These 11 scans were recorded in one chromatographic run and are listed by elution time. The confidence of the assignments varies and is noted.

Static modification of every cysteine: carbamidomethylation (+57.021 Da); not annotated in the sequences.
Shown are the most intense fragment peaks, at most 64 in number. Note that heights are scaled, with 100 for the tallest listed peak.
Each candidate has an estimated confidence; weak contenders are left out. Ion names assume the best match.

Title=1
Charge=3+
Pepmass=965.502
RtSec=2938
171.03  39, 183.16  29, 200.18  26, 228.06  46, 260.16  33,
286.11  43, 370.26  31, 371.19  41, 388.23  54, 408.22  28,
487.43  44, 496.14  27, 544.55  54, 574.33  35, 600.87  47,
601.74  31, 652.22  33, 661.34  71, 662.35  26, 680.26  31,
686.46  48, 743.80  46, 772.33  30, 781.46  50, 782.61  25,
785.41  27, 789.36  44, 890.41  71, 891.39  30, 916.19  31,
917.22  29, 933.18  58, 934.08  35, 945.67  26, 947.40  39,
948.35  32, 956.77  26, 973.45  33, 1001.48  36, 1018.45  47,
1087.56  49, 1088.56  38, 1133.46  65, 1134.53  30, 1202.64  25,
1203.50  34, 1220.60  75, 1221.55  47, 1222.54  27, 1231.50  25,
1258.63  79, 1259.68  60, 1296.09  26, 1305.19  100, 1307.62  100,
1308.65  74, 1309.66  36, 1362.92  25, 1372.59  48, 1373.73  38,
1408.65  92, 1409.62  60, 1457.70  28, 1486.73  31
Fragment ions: 260.16 [y2 +LK], 388.23 [y3 +Q], 487.43 [y4 +V], 574.33 [y5 +S], 661.34 [y6 +S], 789.36 [y7 +Q], 890.41 [y8 +T], 1018.45 [y9 +Q], 1133.46 [y10 +D], 1220.60 [y11 +S], 1307.62 [y12 +S], 1408.65 [y13 +T], 171.03 [b2 +VA], 286.11 [b3 +D], 496.14 [b5 +PI], 781.46 [b7 +ER], 1258.63 [b12], 1372.59 [b13 +N], 743.80 [b14++ +L], 772.33 [y7-NH3], 1202.64 [y11-H2O], 785.41 [b15-NH3++ or b15-H2O++], 1296.09 [y24-NH3++ or y24-H2O++], 662.35 [y6 isotope], 782.61 [b7 isotope], 891.39 [y8 isotope], 1134.53 [y10 isotope], 1221.55 [y11 isotope], 1259.68 [b12 isotope], 1308.65 [y12 isotope], 1373.73 [b13 isotope], 1409.62 [y13 isotope]
Potential peptides: {"VADPIERPSPPVNLTSSDQTQSSVQLK with an M+1 precursor": "fair, 70%", "VADPIERPSPPVN[Deamidated]LTSSDQTQSSVQLK": "speculative, 15%"}

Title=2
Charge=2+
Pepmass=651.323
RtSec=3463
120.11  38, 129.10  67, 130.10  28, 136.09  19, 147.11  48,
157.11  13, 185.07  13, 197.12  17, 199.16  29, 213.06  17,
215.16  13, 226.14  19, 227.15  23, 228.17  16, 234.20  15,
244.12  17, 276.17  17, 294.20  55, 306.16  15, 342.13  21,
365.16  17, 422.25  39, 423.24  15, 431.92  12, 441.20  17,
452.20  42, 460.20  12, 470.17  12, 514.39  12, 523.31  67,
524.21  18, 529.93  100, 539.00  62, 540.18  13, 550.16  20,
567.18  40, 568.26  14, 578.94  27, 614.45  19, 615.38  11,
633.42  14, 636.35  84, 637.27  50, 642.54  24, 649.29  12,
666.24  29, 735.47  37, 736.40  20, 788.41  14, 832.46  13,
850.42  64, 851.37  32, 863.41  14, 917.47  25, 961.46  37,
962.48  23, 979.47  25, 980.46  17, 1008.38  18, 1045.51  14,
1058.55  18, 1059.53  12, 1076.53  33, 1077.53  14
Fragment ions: none made
Potential peptides: unidentified

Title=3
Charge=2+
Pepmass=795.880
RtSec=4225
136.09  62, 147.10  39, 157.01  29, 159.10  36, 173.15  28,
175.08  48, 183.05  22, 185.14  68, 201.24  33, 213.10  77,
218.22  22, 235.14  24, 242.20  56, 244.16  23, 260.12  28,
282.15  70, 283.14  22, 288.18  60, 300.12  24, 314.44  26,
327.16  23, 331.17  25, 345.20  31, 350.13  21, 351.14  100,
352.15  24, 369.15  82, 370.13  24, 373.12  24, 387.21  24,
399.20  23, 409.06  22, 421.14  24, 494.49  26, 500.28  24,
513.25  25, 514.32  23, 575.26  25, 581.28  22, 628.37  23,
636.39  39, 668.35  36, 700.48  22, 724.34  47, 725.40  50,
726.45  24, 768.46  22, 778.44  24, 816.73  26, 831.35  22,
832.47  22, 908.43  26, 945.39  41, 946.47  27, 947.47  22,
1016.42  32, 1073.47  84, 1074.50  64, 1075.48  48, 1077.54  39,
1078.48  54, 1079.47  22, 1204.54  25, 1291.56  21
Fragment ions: 147.10 [y1 +K], 218.22 [y2 +A], 331.17 [y3 +L], 581.28 [y5 +SY], 668.35 [y6 +S], 831.35 [y7 +Y], 945.39 [y8 +N], 1016.42 [y9 +A], 1073.47 [y10 +G], 1204.54 [y11 +M], 1291.56 [y12 +S], 213.10 [b2 +[Formyl]-AL], 300.12 [b3 +S], 387.21 [b4 +S], 575.26 [b6 +MG], 282.15 [b3-H2O], 369.15 [b4-H2O], 500.28 [b5-H2O], 185.14 [a2], 136.09 [Y immonium], 370.13 [b4-H2O isotope], 946.47 [y8 isotope], 1074.50 [y10 isotope]
Potential peptides: {"[Formyl]-ALSSMGANYSSYLAK": "good, 85%"}
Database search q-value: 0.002; Residues the ladder does not order: A1-L2, S11-Y12

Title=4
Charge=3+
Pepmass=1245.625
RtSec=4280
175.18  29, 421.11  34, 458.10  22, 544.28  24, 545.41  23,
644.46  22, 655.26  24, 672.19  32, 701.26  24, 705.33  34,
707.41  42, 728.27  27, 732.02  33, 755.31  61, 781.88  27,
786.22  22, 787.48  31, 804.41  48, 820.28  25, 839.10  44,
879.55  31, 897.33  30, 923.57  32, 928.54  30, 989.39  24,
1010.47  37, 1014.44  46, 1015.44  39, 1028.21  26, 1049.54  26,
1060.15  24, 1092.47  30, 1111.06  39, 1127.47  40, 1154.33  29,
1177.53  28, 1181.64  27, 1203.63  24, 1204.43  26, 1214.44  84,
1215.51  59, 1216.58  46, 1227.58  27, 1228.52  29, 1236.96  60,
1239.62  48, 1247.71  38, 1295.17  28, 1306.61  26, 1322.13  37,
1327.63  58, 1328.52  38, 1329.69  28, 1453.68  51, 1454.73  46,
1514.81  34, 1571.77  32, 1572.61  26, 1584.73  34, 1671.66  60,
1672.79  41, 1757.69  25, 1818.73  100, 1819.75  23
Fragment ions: none made
Potential peptides: unidentified

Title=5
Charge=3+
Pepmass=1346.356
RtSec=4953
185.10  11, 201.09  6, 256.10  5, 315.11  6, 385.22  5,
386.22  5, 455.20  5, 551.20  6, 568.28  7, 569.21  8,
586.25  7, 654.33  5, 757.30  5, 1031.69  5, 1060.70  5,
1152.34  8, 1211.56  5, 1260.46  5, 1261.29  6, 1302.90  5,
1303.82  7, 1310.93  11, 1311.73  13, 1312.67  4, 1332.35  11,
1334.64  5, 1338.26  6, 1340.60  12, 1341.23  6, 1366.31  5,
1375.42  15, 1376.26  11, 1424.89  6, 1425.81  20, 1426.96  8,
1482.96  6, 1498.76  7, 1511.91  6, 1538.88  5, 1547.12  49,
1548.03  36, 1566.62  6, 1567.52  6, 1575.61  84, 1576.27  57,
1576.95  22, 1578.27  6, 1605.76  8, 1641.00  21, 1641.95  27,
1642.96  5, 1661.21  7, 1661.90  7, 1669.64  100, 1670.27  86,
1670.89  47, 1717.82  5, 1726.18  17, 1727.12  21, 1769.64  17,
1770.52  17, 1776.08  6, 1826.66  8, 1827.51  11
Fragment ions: 1211.56 [y10], 1152.34 [y20++], 1260.46 [y22++ +SE], 1375.42 [y24++ +ET], 1424.89 [y25++ +V], 1547.12 [y27++ +PF], 1031.69 [y27+++], 1575.61 [y28++ +G], 1641.00 [y29++ +M], 1669.64 [y30++ +G], 1726.18 [y31++ +I], 1769.64 [y32++ +S], 1826.66 [y33++ +N], 1261.29 [y34+++ +E], 185.10 [b2 +IA], 256.10 [b3 +A], 385.22 [b4 +E], 586.25 [b6 +NS], 1366.31 [y24-H2O++], 568.28 [b6-H2O], 569.21 [b6-NH3], 1310.93 [y23++ or y11]
Potential peptides: {"IAAENSIGMGPFVETSEALVIREPITVPERPEDLEVK with an M+1 precursor": "speculative, 35%", "IAAEN[Deamidated]SIGMGPFVETSEALVIREPITVPERPEDLEVK": "speculative, 15%"}

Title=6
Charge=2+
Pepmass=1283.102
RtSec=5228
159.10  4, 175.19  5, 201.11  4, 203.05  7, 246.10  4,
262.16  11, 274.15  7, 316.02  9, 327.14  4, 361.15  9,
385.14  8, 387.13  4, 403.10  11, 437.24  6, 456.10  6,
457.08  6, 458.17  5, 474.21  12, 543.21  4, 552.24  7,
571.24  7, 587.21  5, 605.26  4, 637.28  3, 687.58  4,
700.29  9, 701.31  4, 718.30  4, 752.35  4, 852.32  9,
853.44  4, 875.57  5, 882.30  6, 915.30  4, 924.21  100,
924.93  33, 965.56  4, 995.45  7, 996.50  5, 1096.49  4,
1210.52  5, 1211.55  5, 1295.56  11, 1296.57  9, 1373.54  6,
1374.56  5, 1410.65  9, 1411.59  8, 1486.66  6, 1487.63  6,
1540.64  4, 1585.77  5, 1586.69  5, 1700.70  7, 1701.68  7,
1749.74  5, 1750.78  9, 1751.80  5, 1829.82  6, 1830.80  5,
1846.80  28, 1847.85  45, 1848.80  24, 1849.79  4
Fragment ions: 262.16 [y2 +DK], 361.15 [y3 +V], 474.21 [y4 +I], 637.28 [y5 +Y], 752.35 [y6 +N[Deamidated]], 1296.57 [y12], 1411.59 [y13 +D], 1540.64 [y14 +E], 1750.78 [y16 +PL], 1847.85 [y17 +P], 924.21 [y17++], 203.05 [b2 +AM], 316.02 [b3 +L], 403.10 [b4 +S], 718.30 [b6 +WE], 1829.82 [y17-H2O], 385.14 [b4-H2O], 571.24 [b5-H2O], 700.29 [b6-H2O], 159.10 [W immonium], 701.31 [b6-H2O isotope], 1751.80 [y16 isotope], 1848.80 [y17 isotope]
Potential peptides: {"AMLSWEPPLEDGGSEITN[Deamidated]YIVDK": "good, 85%"}
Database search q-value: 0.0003; Residues the ladder does not order: A1-M2, W5-E6, P8-L9, G12-T17, D22-K23

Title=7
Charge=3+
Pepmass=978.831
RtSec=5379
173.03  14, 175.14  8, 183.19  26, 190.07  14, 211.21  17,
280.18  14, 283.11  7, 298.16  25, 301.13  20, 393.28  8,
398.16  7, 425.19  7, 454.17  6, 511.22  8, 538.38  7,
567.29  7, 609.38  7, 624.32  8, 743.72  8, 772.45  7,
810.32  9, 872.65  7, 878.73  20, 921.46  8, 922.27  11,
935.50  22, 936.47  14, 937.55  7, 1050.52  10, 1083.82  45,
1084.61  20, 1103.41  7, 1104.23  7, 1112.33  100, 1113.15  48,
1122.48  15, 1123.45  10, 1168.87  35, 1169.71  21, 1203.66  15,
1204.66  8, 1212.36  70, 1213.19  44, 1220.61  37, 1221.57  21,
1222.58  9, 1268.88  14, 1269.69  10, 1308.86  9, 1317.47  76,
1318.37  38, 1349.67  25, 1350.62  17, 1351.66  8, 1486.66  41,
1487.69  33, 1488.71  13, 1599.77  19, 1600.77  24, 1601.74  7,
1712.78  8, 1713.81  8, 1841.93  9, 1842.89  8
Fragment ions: 175.14 [y1 +R], 425.19 [y3 +HI], 538.38 [y4 +L], 609.38 [y5 +A], 772.45 [y6 +Y], 935.50 [y7 +Y], 1050.52 [y8 +D], 1220.61 [y10 +GL], 1349.67 [y11 +E], 1486.66 [y12 +H], 1599.77 [y13 +I], 1712.78 [y14 +I], 1841.93 [y15 +E], 1083.82 [y18++ +PNI], 1112.33 [y19++ +G], 1168.87 [y20++ +L], 1212.36 [y21++ +S], 1268.88 [y22++ +L], 1317.47 [y23++ +P], 878.73 [y23+++], 173.03 [b2 +DG], 301.13 [b3 +Q], 398.16 [b4 +P], 511.22 [b5 +L], 283.11 [b3-H2O], 936.47 [y7 isotope], 1350.62 [y11 isotope], 1487.69 [y12 isotope], 1842.89 [y15 isotope]
Potential peptides: {"DGQPLSLGPNIEIIHEGLDYYALHIR with an M+1 precursor": "tentative, 40%", "DGQPLSLGPN[Deamidated]IEIIHEGLDYYALHIR": "tentative, 40%"}
The extra dalton could be deamidation or an isotope peak.

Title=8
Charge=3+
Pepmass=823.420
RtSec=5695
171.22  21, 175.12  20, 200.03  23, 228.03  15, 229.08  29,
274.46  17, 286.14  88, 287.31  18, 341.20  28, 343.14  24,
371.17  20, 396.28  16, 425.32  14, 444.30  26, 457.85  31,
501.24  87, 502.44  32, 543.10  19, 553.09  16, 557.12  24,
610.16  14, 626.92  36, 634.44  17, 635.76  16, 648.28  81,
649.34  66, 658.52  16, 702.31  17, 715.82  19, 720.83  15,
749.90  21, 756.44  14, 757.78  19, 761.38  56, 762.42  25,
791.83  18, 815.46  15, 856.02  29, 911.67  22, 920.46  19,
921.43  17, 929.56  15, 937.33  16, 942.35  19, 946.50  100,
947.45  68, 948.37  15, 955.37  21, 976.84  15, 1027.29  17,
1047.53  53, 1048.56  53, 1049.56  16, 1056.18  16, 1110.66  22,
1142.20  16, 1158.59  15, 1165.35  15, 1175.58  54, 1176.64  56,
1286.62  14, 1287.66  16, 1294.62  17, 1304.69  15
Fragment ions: 175.12 [y1 +R], 444.30 [y4 +GLV], 501.24 [y5 +G], 648.28 [y6 +F], 761.38 [y7 +L], 946.50 [y9 +GQ], 1047.53 [y10 +T], 1176.64 [y11 +Q[Deamidated]], 1304.69 [y12 +Q], 757.78 [y14++ +PL], 815.46 [y15++ +D], 171.22 [b2 +GL], 286.14 [b3 +D], 929.56 [y9-NH3], 1158.59 [y11-H2O], 610.16 [b7-NH3], 937.33 [b10-NH3], 702.31 [b14-H2O++], 371.17 [a4], 762.42 [y7 isotope], 947.45 [y9 isotope]
Potential peptides: {"GLDLNGGPDDPLQQ[Deamidated]TGQLFGGLVR": "tentative, 40%", "GLDLNGGPDDPLQQTGQ[Deamidated]LFGGLVR": "speculative, 25%", "GLDLNGGPDDPLQ[Deamidated]QTGQLFGGLVR": "speculative, 20%", "GLDLN[Deamidated]GGPDDPLQQTGQLFGGLVR": "speculative, 10%"}
Localization is not certain.

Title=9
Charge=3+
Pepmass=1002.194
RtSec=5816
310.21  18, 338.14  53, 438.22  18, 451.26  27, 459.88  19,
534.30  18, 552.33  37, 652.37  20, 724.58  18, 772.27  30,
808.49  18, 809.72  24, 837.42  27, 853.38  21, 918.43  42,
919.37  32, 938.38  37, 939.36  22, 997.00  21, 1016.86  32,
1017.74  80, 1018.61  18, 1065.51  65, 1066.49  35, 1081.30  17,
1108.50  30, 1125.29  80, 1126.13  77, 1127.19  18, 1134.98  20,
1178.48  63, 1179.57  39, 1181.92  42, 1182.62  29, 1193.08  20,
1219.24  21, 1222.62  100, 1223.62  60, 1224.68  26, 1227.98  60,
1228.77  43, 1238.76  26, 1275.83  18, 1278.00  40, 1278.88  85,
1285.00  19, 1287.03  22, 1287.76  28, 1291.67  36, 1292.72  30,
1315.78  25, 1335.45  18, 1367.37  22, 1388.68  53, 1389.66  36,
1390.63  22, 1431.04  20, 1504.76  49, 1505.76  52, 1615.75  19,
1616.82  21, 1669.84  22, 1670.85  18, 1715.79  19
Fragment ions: 438.22 [b5], 1669.84 [b18], 1670.85 [b18 isotope]
Potential peptides: {"SPGPVPHPAQSKATEAGGGNPSGIYSAIISR with an M+1 precursor": "speculative, 30%"}

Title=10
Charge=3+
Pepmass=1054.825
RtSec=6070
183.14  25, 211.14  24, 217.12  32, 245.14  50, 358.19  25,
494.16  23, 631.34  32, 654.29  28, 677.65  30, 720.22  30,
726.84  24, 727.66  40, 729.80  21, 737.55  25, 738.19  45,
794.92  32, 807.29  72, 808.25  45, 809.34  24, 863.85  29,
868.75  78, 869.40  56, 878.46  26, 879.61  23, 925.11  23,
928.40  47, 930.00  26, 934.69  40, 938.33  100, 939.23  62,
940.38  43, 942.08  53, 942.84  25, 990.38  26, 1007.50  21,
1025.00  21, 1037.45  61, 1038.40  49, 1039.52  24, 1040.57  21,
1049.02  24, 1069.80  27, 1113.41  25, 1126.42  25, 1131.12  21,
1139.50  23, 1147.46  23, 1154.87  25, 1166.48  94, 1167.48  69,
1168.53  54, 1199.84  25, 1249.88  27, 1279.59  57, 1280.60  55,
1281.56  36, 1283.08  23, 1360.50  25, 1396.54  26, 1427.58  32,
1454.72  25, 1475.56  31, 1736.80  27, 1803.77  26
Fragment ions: 720.22 [y6], 807.29 [y7 +S], 938.33 [y8 +M], 1037.45 [y9 +V], 1166.48 [y10 +E], 1279.59 [y11 +L], 737.55 [y19+++], 245.14 [b2 +FP], 358.19 [b3 +L], 1147.46 [b10], 631.34 [b11++ +N], 1475.56 [b13 +VD], 738.19 [b13++], 1736.80 [b15 +FN], 868.75 [b15++], 1113.41 [b19++], 217.12 [a2], 729.80 [b13-NH3++ or b13-H2O++], 1049.02 [precursor-H2O+++], 808.25 [y7 isotope], 939.23 [y8 isotope], 1038.40 [y9 isotope], 1167.48 [y10 isotope], 1280.60 [y11 isotope]
Potential peptides: {"FPLYN[Deamidated]LGFGHNVDFNFLEVMSMENNGR": "fair, 65%", "FPLYNLGFGHN[Deamidated]VDFNFLEVMSMENNGR": "speculative, 20%"}
Localization is not certain.

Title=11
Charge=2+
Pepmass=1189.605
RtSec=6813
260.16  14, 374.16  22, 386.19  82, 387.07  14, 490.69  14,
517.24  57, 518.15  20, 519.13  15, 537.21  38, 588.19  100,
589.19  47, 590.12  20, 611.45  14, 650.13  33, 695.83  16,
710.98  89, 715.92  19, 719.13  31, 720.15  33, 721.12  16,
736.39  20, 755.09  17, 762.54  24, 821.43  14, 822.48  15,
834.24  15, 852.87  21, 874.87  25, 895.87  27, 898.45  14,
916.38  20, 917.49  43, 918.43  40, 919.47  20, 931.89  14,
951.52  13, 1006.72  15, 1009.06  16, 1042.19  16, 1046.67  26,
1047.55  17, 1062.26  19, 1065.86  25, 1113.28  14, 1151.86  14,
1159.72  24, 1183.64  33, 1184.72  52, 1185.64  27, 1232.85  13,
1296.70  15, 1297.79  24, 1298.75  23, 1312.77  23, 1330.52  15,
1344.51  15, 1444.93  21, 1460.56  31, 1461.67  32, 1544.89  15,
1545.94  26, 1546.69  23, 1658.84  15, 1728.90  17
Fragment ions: 260.16 [y2 +LK], 374.16 [y3 +N], 537.21 [y4 +Y], 917.49 [y8], 1046.67 [y9 +E], 1183.64 [y10 +H], 1296.70 [y11 +L], 1544.89 [y13 +TF], 834.24 [b7], 1461.67 [b12], 1728.90 [b15 +PAV], 1047.55 [y9 isotope]
Potential peptides: {"IED[Methyl]M[Oxidation]AMLTFLHEPAVLYNLK": "tentative, 45%", "IE[Methyl]DM[Oxidation]AMLTFLHEPAVLYNLK": "tentative, 40%"}
Localization is not certain.

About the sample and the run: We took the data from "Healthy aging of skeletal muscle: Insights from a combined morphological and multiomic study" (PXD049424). Taxonomy: Homo sapiens. Conditions of this sample: material: skeletal muscle biopsy; clinical group: healthy (no neuromuscular disorder); extract: whole tissue protein lysate, tryptic digest. The protease used was trypsin. Tandem mass spectra were obtained on Orbitrap Fusion Lumos by means of HCD fragmentation. Fragments were measured at unit resolution, so match them within 0.5 m/z.